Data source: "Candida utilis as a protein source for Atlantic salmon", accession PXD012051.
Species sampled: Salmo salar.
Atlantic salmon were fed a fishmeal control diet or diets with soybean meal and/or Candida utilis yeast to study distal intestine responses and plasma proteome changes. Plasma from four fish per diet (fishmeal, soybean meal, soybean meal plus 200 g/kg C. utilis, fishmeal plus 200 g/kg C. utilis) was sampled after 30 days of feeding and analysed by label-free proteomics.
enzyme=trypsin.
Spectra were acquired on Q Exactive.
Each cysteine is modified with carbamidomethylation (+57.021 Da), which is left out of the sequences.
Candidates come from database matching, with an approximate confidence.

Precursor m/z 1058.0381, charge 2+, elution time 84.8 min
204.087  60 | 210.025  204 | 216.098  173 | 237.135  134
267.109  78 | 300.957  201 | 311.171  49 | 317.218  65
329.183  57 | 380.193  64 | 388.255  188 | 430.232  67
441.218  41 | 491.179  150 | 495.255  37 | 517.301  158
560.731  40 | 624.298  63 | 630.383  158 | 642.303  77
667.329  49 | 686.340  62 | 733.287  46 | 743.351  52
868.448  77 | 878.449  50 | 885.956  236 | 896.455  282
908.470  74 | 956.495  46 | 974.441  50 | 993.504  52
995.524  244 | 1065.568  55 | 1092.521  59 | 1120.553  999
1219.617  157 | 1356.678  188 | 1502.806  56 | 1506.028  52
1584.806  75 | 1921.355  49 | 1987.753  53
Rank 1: NTLTTEVHVPDYDIEAGIK
Match confidence: 99%
Modified residues: none; Molecular formula: C93H147N23O33; Monoisotopic mass: 2114.0532 Da; Mass error: +4.0 ppm; Explained intensity: 68%; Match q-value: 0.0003; Protein match: Apolipoprotein B-100 (apoba, A0A1S3SQ44); Location: 1040-1058; Residues whose order the peaks leave open: N1-T2, E6-V7, P10-D11, Y12-D13, G17-K19
Peak labels: 1120.553 [y10], 896.455 [b8], 995.524 [b9], 388.255 [y4], 1356.678 [y12], 216.098 [b2], 630.383 [y6], 517.301 [y5], 1219.617 [y11], 491.179 [int PDYD], 237.135 [int VH], 642.303 [b6-H2O], 868.448 [a8], 1584.806 [y14], 908.470 [y8], 430.232 [b4], 317.218 [y3], 329.183 [b3], 743.351 [b13^2+], 878.449 [b8-H2O], 311.171 [b3-H2O]